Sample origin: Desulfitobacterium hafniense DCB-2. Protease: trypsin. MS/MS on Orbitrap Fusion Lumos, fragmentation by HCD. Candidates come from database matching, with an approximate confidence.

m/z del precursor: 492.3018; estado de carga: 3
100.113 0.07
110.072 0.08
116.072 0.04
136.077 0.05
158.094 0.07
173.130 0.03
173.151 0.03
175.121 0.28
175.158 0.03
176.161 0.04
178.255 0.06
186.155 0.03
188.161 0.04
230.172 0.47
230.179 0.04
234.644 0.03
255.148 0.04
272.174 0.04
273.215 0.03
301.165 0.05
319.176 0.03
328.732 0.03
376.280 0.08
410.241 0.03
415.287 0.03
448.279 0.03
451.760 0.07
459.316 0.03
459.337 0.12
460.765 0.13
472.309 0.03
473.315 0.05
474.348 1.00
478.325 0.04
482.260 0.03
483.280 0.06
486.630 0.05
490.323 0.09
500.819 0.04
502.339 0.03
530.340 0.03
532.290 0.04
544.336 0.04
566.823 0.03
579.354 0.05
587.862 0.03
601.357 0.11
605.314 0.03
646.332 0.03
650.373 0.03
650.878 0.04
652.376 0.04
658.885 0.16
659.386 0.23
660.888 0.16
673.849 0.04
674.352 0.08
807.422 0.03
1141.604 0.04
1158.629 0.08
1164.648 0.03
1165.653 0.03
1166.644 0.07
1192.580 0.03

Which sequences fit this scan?
[TMT6plex]-LK[TMT6plex]ENGSNVR
Confidence in the match: confident, 99%

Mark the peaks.
230.172 is intact tag, 175.121 is y1, 601.357 is b7++, 158.094 is y1-NH3, 486.630 is precursor-NH3+++, 544.336 is b6++, 500.819 is b5++, 532.290 is y5, 646.332 is y6, 415.287 is b3++, 472.309 is b4++, 566.823 is y8++

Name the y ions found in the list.
y1, y5, y6 and y8.

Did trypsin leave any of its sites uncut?
Cleavage was missed after K2, for a total of 1.